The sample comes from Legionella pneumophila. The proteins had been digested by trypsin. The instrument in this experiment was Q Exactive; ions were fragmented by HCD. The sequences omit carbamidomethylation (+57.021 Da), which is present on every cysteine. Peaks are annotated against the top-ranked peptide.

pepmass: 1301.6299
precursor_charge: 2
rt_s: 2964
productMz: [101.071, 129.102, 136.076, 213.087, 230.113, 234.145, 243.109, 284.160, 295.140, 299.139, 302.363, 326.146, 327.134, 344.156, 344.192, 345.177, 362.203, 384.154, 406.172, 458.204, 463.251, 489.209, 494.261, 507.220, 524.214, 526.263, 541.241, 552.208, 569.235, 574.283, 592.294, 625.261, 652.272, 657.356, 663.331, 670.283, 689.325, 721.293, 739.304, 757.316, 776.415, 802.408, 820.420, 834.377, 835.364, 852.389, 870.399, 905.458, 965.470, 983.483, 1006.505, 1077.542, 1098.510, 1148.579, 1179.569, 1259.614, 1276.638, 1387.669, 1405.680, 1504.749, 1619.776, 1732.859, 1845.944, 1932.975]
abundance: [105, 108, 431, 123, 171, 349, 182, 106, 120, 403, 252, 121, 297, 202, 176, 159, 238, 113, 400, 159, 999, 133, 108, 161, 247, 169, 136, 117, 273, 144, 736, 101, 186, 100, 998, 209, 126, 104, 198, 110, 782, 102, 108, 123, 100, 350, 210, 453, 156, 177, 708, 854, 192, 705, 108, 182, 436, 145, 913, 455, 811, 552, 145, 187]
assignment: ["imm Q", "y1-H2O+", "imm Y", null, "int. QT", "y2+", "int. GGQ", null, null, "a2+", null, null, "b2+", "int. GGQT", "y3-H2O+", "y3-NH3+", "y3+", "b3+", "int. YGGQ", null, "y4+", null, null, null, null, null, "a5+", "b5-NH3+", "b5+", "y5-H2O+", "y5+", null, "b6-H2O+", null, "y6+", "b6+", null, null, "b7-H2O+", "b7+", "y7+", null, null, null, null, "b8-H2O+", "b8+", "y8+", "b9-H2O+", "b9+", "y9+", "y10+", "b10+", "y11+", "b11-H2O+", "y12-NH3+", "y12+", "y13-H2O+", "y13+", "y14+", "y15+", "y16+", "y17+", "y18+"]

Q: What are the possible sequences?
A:
1. YYGGQTSLLDVEQAATELAETQSK (secure, 99%)

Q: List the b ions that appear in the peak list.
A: b2, b3, b5, b6, b7, b8, b9 and b10.